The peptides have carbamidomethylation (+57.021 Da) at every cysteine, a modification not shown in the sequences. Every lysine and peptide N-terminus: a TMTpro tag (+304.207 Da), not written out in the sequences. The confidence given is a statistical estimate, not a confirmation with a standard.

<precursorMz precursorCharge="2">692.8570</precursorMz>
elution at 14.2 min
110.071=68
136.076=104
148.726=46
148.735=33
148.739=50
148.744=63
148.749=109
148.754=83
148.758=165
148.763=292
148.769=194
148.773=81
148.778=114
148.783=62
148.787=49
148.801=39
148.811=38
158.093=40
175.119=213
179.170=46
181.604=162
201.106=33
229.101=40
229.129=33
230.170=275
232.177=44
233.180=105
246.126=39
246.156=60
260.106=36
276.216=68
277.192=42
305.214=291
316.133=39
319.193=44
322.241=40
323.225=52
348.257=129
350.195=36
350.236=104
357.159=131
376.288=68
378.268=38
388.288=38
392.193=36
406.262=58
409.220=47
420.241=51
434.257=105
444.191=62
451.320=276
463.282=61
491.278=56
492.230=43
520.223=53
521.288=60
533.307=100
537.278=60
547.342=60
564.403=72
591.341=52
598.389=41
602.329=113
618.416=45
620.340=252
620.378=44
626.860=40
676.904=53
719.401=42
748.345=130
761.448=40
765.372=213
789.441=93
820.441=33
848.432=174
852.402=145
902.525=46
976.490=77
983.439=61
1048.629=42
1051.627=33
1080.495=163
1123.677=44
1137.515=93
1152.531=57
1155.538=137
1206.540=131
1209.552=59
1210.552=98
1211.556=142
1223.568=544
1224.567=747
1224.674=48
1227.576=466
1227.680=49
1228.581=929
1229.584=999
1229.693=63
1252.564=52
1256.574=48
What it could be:
  PMSPMQYAR 0.99
Modified residues: only the fixed ones; Formula: C54[13C]7H98N14[15N]2O16S2; Error: +2.2 ppm; Explained intensity: 19%; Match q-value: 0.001; Protein: Influenza virus NS1A-binding protein homolog (Ivns1abp, Q920Q8); Residues: 350-358; Species: Mus musculus; Neutral mass: 1383.699 Da; Stretches of unproven order: P4-M5
Fragment annotation:
136.076  Y immonium
158.093  y1-NH3
175.119  y1
229.129  y2-NH3
246.156  y2
305.214  intact tag
392.193  y3-NH3
409.220  y3
492.230  y8^2
533.307  b2
537.278  y4
602.329  b3-H2O
620.340  b3
748.345  y6-NH3
765.372  y6
820.441  a5
848.432  b5
852.402  y7
976.490  b6
983.439  y8

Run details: This sample is of Mus musculus origin. The sample: multiplex: pooled TMTpro-16plex channels of mixed experimental conditions. Peptides were produced with trypsin as the protease. How were the spectra acquired? On Orbitrap Eclipse, using HCD.